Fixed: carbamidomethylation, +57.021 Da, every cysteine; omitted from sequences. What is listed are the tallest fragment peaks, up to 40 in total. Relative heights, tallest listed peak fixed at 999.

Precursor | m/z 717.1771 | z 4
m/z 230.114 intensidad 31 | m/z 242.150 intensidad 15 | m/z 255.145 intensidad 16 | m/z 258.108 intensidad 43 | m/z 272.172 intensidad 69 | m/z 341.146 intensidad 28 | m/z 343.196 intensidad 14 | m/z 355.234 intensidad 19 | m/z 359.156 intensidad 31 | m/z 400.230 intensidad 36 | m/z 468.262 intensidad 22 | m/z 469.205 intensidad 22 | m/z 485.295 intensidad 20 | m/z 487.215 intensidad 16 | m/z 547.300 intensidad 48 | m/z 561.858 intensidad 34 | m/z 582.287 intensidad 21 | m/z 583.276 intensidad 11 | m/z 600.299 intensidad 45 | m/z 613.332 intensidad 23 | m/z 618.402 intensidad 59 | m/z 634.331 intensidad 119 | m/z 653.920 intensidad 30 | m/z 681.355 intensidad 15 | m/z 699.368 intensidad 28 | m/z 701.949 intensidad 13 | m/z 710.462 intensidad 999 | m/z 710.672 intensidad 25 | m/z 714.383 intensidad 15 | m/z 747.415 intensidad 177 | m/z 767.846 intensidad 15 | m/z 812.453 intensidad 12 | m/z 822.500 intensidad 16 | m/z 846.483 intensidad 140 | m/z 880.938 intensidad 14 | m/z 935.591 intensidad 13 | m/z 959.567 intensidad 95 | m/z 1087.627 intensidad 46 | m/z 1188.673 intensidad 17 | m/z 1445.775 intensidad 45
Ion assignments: nothing assigned
Top hit: unidentified

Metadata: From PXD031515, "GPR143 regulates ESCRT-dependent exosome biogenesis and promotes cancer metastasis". Derived from Homo sapiens. The spectra were recorded on Q Exactive.